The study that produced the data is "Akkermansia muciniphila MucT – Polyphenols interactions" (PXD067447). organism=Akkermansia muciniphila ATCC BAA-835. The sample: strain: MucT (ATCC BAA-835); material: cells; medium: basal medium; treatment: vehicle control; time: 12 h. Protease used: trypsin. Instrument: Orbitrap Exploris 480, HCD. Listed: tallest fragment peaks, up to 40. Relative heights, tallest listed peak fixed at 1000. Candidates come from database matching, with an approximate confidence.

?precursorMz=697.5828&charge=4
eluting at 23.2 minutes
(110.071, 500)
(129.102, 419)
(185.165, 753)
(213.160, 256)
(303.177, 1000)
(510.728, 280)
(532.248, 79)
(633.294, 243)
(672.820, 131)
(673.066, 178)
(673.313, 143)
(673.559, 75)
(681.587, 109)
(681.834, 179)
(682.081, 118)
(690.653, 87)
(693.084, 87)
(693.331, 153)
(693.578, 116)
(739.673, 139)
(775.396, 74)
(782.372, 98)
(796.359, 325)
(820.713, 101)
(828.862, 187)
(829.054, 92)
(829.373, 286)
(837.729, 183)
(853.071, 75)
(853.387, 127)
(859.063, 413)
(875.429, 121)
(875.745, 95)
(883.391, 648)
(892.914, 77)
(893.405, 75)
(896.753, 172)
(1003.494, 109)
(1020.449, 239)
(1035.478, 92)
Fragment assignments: y2 +QR = 303.177, y4 +ND = 532.248, y5 +T = 633.294, y6 +Y = 796.359, y7 +S = 883.391, y8 +H = 1020.449, y8++ = 510.728, y14++ = 828.862, y15++ +K = 892.914, y18++ +GVE = 1035.478, y18+++ = 690.653, y19+++ +F = 739.673, y20+++ +K = 782.372, y21+++ +D = 820.713, y22+++ +D = 859.063, y23+++ +L = 896.753, y23++++ = 672.820, b2 +VL = 213.160, b7 = 775.396, b22+++ = 829.054, b16-H2O++ = 875.429, a2 = 185.165, precursor-CH4SO++++ = 681.587, precursor-H2O++++ = 693.084, precursor-NH3++++ = 693.331, immonium H = 110.071, y23++++ 13C = 673.066, y23++++ 13C2 = 673.313, y23++++ 13C3 = 673.559, precursor-CH4SO++++ 13C = 681.834, precursor-CH4SO++++ 13C2 = 682.081, precursor-NH3++++ 13C = 693.578
Ranking:
* VLDDKFGVEKGMM[Oxidation]STIHSYTNDQR [0.50]
* VLDDKFGVEKGM[Oxidation]MSTIHSYTNDQR [0.50]
Protein: Glyceraldehyde-3-phosphate dehydrogenase (Amuc_1417, B2UKW7); Location: 162-185; Neutral mass: 2786.302 Da